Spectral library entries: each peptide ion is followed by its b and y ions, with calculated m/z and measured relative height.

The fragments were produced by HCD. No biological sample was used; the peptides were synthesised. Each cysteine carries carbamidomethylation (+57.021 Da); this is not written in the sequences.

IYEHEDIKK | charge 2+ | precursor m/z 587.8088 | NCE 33
147.113 65 y1
275.208 23 y2
277.155 37 b2
385.214 31 y6 2+
388.292 32 y3
406.197 6 b3
449.735 20 y7 2+
503.319 18 y4
531.267 75 y8 2+
543.256 13 b4
632.361 26 y5
672.299 17 b5
769.420 63 y6
787.326 100 b6
898.463 82 y7
900.410 31 b7
1028.505 7 b8
1061.526 42 y8

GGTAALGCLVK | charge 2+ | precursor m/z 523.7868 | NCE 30
115.050 1 b2
147.113 33 y1
216.098 26 b3
246.181 12 y2
287.135 12 b4
345.204 2 y6 2+
358.172 19 b5
359.265 6 y3
416.241 3 y8 2+
466.765 2 y9 2+
471.256 5 b6
495.276 1 y10 2+
519.296 8 y4
576.317 95 y5
689.401 80 y6
760.439 100 y7
831.476 37 y8
900.461 1 b10
932.523 2 y9

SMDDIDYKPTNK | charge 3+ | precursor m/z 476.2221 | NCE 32
147.113 15 y1
219.080 20 b2
261.156 16 y2
334.107 4 b3
362.203 7 y3
375.711 15 y6 2+
433.224 13 y7 2+
449.134 4 b4
459.256 100 y4
489.766 20 y8 2+
547.280 13 y9 2+
587.351 16 y5
604.793 35 y10 2+
670.314 4 y11 2+
750.414 20 y6
865.441 35 y7
978.525 4 y8

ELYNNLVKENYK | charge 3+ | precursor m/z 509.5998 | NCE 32
147.113 30 y1
243.134 17 b2
310.176 34 y2
341.182 27 y5 2+
390.716 8 y6 2+
406.197 4 b3
424.219 43 y3
447.258 7 y7 2+
504.280 31 y8 2+
520.240 11 b4
553.262 100 y4
561.301 11 y9 2+
642.833 13 y10 2+
681.357 31 y5
780.425 10 y6
1007.552 30 y8
1121.595 8 y9

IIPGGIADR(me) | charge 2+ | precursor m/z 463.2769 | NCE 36
189.135 29 y1
227.175 6 b2
304.162 2 y2
350.193 39 y7 2+
375.199 16 y3
488.283 4 y4
545.304 27 y5
602.326 100 y6
699.378 60 y7

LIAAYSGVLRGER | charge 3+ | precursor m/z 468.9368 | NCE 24
227.175 7 b2
298.213 1 b3
437.249 1 y8 2+
518.780 6 y9 2+
554.299 10 y10 2+
589.817 100 y11 2+
646.359 7 y12 2+

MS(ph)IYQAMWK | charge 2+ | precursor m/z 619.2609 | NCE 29
147.113 29 y1
299.046 17 b2
333.192 31 y2
413.699 9 y6 2+
464.233 25 y3
535.270 35 y4
663.328 41 y5
826.392 100 y6
939.476 20 y7
1106.474 15 y8

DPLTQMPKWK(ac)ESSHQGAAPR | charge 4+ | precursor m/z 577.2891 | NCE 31
175.119 5 y1
213.087 32 b2
272.172 12 y2
326.171 20 b3
343.209 9 y3
368.696 12 y7 2+
427.219 4 b4
455.728 10 y9 2+
465.897 3 y12 3+
471.267 43 y5
508.595 5 y13 3+
540.946 49 y14 3+
584.626 27 y15 3+
599.326 26 y6
605.302 22 y11 2+
627.313 21 y16 3+
655.316 18 b17 3+
660.995 100 y17 3+
698.342 31 y12 2+
698.690 61 y18 3+
698.850 15 b11 2+
731.041 4 y19 3+
736.385 12 y7
762.389 18 y13 2+
810.916 79 y14 2+
876.436 26 y15 2+
910.449 5 y9
1039.492 6 y10